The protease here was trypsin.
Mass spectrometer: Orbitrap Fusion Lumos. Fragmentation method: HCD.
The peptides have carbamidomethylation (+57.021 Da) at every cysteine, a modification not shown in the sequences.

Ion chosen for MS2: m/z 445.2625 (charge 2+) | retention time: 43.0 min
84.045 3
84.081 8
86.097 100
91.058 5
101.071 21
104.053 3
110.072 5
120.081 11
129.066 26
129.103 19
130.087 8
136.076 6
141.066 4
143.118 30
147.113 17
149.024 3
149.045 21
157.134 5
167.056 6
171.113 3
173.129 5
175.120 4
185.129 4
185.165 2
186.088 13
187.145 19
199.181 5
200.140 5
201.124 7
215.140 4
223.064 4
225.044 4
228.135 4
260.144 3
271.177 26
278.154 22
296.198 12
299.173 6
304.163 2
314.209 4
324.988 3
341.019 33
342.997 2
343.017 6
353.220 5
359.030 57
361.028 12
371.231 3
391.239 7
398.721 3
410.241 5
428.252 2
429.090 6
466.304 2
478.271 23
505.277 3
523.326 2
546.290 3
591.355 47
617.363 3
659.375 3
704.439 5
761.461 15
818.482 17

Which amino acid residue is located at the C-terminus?
Lysine, symbol K.

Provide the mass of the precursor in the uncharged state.
Evaluating 2 × (m/z − 1.00728) gives 888.510 Da.

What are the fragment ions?
m/z 84.081: K-NH3 immonium
m/z 86.097: L/I immonium
m/z 101.071: a(2)
m/z 104.053: M immonium
m/z 129.066: b(2)
m/z 129.103: y(1)-H2O
m/z 130.087: y(1)-NH3
m/z 143.118: GI-CO internal
m/z 147.113: y(1)
m/z 171.113: GI internal
m/z 173.129: LS-CO internal
m/z 186.088: b(3)
m/z 201.124: LS internal
m/z 228.135: GGI internal
m/z 260.144: y(2)-H2O
m/z 271.177: a(4)
m/z 278.154: y(2)
m/z 296.198: ILS-H2O internal
m/z 299.173: b(4)
m/z 314.209: ILS internal
m/z 371.231: GILS internal
m/z 391.239: y(3)
m/z 478.271: y(4)
m/z 591.355: y(5)
m/z 704.439: y(6)
m/z 761.461: y(7)
m/z 818.482: y(8)

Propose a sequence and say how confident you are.
AGGILSIMK
Est. probability: 0.99

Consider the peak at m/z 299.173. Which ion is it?
The m/z 299.173 peak is b(4), meaning the first 4 residues (AGGI), charge 1+.

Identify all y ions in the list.
y1, y2, y3, y4, y5, y6, y7 and y8.

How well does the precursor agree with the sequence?
Theory gives m/z 445.2624; the error is then +0.2 ppm.

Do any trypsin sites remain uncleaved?
None were missed.